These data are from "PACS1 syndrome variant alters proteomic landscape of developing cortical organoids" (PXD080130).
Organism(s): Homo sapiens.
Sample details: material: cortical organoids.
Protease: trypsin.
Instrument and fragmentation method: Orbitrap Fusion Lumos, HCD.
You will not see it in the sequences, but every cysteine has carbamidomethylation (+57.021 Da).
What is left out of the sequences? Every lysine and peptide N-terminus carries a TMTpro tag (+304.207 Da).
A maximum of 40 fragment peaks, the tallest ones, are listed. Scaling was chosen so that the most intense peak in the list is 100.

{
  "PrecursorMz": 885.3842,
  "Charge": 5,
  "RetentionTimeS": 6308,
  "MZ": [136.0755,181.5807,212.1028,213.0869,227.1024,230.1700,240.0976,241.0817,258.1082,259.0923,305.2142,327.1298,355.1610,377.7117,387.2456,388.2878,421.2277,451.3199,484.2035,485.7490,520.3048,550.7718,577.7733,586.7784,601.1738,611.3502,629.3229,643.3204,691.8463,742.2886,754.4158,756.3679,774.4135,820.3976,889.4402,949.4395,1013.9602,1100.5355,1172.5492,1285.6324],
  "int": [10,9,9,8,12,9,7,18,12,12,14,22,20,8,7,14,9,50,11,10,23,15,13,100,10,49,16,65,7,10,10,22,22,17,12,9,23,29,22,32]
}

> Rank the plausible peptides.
{"GSAPHSESDLPEQEEEILGS[Phospho]DDDEQEDPNDYCK": "99%"}

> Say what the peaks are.
  586.7784 b9^2
  643.3204 b10^2
  451.3199 y1
  611.3502 y2
  1285.6324 b10
  1100.5355 y6
  1013.9602 b16^2
  520.3048 b3
  774.4135 y3
  756.3679 b12^2
  1172.5492 b9
  327.1298 internal DPN
  355.1610 internal PEQ
  241.0817 internal EE-H2O
  820.3976 b13^2
  550.7718 y6^2
  305.2142 intact tag
  577.7733 b9-H2O^2
  227.1024 internal PE
  259.0923 internal EE
  258.1082 internal EQ
  889.4402 y4
  484.2035 internal PEQE
  136.0755 imm. Y
  485.7490 b7^2
  754.4158 b5
  742.2886 internal PEQEEE
  949.4395 b15^2
  212.1028 internal PN
  421.2277 b6^2
  213.0869 internal DP
  377.7117 b5^2
  691.8463 b11^2
  240.0976 internal EQ-H2O

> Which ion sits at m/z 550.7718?
What appears at m/z 550.7718 is y6^2, namely the last 6 residues (PNDYCK), charge 2+.

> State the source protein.
SRSF protein kinase 1 (SRPK1, Q96SB4), residues 32 to 64.

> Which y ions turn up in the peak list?
y1, y2, y3, y4 and y6.

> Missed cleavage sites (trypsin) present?
Missed cleavages: none.